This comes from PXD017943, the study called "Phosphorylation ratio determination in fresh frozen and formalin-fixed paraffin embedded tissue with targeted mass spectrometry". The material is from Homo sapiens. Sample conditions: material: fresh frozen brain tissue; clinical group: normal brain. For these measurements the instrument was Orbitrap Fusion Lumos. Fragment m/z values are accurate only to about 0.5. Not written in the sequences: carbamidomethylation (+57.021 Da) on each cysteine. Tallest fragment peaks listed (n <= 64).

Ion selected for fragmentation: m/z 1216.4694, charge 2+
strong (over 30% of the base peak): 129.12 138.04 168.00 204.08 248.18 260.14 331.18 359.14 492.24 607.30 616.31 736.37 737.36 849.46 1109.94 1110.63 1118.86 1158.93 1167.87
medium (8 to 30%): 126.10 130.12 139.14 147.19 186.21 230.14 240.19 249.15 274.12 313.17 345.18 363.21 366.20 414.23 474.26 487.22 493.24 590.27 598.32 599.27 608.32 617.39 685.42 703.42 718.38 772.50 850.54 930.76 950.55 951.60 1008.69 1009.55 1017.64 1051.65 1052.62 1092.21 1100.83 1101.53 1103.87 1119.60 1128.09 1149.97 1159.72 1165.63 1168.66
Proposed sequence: SDGVKESS(+79.97)ES(+79.97)TNTTIEDEDTK
Chance of being right: 45%
Lower-ranked matches: SDGVKESS(+79.97)EST(+79.97)NTTIEDEDTK (confidence 25%); SDGVKES(+79.97)SES(+79.97)TNTTIEDEDTK (confidence 5%); SDGVKESSES(+79.97)T(+79.97)NTTIEDEDTK (confidence 5%)
These differ only in where the modification sits.
Protein's organism: Homo sapiens | Neutral mass: 2430.924 Da
Annotated peaks (best match): y1-H2O 129.12, y1 147.19, y2-H2O 230.14, y2 248.18, b3 260.14, a4 331.18, y3-H2O 345.18, b4 359.14, y3 363.21, y4-H2O 474.26, b5 487.22, y4 492.24, y4 isotope 493.24, y5-NH3 590.27, b6-H2O 598.32, y5 607.30, y5 isotope 608.32, b6 616.31, b6 isotope 617.39, b7-H2O 685.42, b7 703.42, y6 736.37, y6 isotope 737.36, b8-H3PO4 772.50, y7 849.46, y7 isotope 850.54, y8 950.55, y8 isotope 951.60, y10 1165.63, p-H3PO4++ 1167.87